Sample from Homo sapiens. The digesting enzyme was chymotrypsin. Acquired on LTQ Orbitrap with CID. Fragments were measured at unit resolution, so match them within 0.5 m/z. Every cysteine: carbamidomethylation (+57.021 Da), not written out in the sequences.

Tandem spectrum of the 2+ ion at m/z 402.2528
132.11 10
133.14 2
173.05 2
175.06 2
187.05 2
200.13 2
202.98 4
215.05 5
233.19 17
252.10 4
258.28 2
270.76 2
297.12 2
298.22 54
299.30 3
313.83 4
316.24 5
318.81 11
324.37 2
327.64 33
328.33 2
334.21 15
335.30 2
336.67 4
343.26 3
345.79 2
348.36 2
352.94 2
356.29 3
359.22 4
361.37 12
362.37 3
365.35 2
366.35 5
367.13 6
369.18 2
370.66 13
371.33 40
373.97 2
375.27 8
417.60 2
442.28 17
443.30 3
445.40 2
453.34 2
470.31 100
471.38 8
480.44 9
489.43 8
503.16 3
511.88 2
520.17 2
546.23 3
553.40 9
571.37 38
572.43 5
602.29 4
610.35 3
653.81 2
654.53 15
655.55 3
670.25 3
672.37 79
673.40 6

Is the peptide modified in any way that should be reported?
No, nothing to report.

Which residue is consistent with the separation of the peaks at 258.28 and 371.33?
Observed difference: 113.05. Matching residue: leucine or isoleucine (L/I). Residue mass: 113.08.

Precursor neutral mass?
The expression (m/z − 1.00728) × 2 evaluates to 802.491 Da.

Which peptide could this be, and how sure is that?
RTIVTTL
Confidence: firm

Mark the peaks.
y1 = 132.11; y2 = 233.19; b2 = 258.28; y3-18 = 316.24; y3 = 334.21; a3 = 343.26; b3 = 371.33; a4 = 442.28; b4 = 470.31; b4 M+1 = 471.38; b5-18 = 553.40; b5 = 571.37; b5 M+1 = 572.43; b6-18 = 654.53; b6-18 M+1 = 655.55; b6 = 672.37; b6 M+1 = 673.40